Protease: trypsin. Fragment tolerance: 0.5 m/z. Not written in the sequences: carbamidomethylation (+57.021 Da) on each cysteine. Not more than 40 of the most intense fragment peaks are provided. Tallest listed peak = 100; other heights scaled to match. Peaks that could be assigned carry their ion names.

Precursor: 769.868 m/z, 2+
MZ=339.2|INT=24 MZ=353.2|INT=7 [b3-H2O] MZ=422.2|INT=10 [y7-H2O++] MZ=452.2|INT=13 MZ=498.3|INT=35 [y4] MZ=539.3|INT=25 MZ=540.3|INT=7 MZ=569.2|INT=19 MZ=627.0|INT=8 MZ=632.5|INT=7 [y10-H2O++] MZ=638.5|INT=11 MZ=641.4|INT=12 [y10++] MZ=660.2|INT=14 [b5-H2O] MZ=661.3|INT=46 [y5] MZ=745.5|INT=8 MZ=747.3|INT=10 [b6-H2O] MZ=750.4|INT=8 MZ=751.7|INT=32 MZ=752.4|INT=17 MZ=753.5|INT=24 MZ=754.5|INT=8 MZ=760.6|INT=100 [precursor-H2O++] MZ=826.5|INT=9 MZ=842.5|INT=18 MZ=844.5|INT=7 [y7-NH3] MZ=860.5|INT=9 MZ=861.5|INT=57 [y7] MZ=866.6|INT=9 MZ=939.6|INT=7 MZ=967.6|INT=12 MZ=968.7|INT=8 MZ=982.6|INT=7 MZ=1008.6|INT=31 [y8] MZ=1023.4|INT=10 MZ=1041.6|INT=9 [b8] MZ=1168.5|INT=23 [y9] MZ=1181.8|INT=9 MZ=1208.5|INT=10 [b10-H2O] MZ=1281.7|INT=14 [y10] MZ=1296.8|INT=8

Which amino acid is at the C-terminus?
R, that is, arginine.

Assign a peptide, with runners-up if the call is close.
EQLCFSLYNAQR[Label:13C(6)15N(4)]
Probability: 99%
Other possibilities: none found

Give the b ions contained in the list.
b8.

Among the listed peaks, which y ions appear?
y4, y5, y7, y8, y9 and y10.